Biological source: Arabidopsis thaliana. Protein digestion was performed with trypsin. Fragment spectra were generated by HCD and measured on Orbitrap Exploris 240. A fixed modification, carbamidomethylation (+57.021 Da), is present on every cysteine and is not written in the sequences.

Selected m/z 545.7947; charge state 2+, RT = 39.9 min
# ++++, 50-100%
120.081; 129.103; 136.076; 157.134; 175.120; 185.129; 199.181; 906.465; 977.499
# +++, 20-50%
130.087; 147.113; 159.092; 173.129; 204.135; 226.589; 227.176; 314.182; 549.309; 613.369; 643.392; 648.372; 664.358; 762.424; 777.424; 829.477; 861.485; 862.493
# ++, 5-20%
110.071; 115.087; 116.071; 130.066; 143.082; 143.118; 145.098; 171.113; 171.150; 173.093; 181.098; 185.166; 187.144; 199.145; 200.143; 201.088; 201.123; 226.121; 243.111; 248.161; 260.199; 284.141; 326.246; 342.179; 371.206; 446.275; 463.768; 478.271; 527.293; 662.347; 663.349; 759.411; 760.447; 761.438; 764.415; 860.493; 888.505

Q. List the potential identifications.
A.
  IAEEVASMLK - secure, 99%

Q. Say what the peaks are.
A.
- 129.103: y1-H2O+
- 130.087: y1-NH3+
- 147.113: y1+
- 157.134: a2+
- 185.129: b2+
- 260.199: y2+
- 478.271: y4+
- 549.309: y5+
- 648.372: y6+
- 759.411: y7-H2O+
- 777.424: y7+
- 906.465: y8+
- 977.499: y9+

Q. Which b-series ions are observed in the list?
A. b2.